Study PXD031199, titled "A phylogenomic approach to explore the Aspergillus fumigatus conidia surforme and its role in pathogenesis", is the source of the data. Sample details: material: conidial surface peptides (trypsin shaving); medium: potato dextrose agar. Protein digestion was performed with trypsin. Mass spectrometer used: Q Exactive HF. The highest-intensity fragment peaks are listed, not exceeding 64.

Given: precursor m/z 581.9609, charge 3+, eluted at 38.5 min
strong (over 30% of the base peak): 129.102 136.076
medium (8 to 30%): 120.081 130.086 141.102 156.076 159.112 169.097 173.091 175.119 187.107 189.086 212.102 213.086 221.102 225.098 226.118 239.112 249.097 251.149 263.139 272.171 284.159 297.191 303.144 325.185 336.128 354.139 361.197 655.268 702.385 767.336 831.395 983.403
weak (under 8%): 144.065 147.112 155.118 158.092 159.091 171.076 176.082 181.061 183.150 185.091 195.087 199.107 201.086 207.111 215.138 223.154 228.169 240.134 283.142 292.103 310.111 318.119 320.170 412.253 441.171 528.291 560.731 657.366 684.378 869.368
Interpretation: DTHSVDVDNHIVKPAP
Match confidence: 99%
Not ruled out: -
Chemical formula: C75H118N22O26; Monoisotopic mass: 1742.8588 Da; Error: +1.2 ppm; Cleavages seen: 9 of 15; Neutral mass: 1742.861 Da; Termini: one end was not made by the enzyme; Stretches of unproven order: D1-H3, V5-D6, V7-D8, I11-V12, A15-P16
Peak identities:
| m/z | ion |
|---|---|
| 169.10 | y2-H2O |
| 187.11 | y2 |
| 189.09 | a2 |
| 284.16 | y3 |
| 336.13 | b3-H2O |
| 354.14 | b3 |
| 412.25 | y4 |
| 441.17 | b4 |
| 560.73 | b10(2+) |
| 655.27 | b6 |
| 869.37 | b8 |
| 983.40 | b9 |